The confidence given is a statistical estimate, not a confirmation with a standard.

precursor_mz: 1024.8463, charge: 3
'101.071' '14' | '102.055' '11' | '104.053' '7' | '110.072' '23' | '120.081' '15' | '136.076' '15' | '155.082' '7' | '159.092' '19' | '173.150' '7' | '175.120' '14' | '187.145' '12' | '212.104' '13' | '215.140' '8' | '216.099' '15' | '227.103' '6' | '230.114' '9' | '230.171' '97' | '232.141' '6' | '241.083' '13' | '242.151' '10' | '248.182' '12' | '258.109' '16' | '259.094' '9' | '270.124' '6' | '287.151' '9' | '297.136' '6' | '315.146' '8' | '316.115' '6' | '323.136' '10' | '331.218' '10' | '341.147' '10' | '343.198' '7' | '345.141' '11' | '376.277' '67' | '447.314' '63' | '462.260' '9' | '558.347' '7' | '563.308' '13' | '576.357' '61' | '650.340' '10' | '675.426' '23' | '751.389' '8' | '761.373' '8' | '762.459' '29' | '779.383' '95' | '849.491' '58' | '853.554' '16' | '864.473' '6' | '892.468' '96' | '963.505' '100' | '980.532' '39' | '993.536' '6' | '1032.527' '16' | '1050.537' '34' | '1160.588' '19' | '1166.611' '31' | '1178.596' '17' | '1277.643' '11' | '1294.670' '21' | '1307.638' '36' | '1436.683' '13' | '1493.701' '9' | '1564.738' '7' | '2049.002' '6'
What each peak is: y1 +K(tmt) at 376.277, y2 +A at 447.314, y3 +E at 576.357, y4 +V at 675.426, y5 +S at 762.459, y6 +S at 849.491, y7 +M at 980.532, y8 +W at 1166.611, y9 +Q at 1294.670, b1 +(tmt)-T at 331.218, b2 +M at 462.260, b3 +T at 563.308, b4 +S at 650.340, b5 +E at 779.383, b6 +I at 892.468, b7 +A at 963.505, b8 +S at 1050.537, b9 +Q at 1178.596, b10 +E at 1307.638, b11 +E at 1436.683, b12 +G at 1493.701, b13 +A at 1564.738, y3-H2O at 558.347, y9-NH3 at 1277.643, b5-H2O at 761.373, b8-H2O at 1032.527, b9-H2O at 1160.588, a5 at 751.389, a6 at 864.473, internal TI-CO at 187.145, internal GAT-H2O at 212.104, internal TI at 215.140, internal SQ at 216.099, internal GAT at 230.114, internal EE-H2O at 241.083, internal IQ at 242.151, internal QE at 258.109, internal EE at 259.094, internal QW-CO at 287.151, internal QW at 315.146, internal EEG at 316.115, internal TIQ at 343.198, internal SQE at 345.141, imm Q at 101.071, imm E at 102.055, imm M at 104.053, imm W at 159.092, whole tag at 230.171
ID: (tmt)-TMTSEIASQEEGATIQWMSSVEAK(tmt)
Estimated probability: 0.99
Mods: a TMT 6/10/11-plex tag on the N-terminus and a TMT 6/10/11-plex tag on K24 | Molecular formula: C125[13C]8H216N30[15N]2O46S2 | Theoretical neutral mass: 3071.5197 Da | Explained intensity: 88% | Backbone bonds with an ion: 22 of 23 | Protein match: Probable ATP-dependent RNA helicase DDX52 (DDX52, Q9Y2R4) | Residues: 92-115 | Residues whose order the peaks leave open: T14-I15

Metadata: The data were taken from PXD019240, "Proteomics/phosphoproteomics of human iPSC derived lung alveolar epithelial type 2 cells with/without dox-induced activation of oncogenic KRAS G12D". The sample derives from Homo sapiens. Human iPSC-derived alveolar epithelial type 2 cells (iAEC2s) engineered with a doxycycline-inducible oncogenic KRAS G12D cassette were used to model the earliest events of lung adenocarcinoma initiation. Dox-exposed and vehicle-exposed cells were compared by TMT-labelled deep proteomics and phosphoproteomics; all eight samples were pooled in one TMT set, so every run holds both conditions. Digestion protease: trypsin. Recorded on Q Exactive HF-X. The peak lists were processed by MaxQuant, which moves fragments of known charge to their 1+ m/z.